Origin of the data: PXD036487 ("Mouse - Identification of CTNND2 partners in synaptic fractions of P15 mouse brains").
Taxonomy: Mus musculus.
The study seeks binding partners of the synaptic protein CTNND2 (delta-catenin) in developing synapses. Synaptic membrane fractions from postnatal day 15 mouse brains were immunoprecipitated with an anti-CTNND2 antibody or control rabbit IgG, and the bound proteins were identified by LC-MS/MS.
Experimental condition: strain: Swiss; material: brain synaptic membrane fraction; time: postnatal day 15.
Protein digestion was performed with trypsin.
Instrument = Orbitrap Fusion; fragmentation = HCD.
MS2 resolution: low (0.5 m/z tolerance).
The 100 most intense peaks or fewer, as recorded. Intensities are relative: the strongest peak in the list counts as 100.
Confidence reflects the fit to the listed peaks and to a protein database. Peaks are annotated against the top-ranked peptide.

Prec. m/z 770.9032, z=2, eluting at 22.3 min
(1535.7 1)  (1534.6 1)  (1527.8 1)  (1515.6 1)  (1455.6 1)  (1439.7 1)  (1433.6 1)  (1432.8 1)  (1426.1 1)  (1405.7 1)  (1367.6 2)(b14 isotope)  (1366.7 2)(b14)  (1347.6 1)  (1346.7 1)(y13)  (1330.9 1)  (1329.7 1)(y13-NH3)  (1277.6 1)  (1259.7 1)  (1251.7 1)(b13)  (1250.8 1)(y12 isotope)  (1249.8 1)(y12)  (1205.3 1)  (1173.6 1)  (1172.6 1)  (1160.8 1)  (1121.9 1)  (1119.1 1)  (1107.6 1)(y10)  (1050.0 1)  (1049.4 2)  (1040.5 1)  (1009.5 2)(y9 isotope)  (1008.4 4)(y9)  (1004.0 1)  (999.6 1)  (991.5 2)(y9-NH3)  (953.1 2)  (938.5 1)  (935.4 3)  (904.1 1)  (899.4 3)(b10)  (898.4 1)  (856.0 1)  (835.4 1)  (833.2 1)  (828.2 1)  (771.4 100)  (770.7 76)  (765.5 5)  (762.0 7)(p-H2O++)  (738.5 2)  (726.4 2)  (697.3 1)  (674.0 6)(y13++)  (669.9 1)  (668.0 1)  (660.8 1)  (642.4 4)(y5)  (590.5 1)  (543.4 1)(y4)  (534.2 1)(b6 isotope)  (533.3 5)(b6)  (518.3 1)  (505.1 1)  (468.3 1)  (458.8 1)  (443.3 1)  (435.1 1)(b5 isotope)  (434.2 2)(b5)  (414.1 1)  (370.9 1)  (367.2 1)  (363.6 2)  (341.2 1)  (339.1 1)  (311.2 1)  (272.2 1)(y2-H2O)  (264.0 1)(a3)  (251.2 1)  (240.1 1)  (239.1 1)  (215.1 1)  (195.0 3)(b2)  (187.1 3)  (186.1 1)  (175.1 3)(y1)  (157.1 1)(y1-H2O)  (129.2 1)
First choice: GHPAAVPGPDVPRDR
Estimated confidence: firm, 99%
Could also be: nothing close
Molecular formula: C66H105N23O20
Mass error: +0.8 ppm
Share of listed intensity explained: 18%
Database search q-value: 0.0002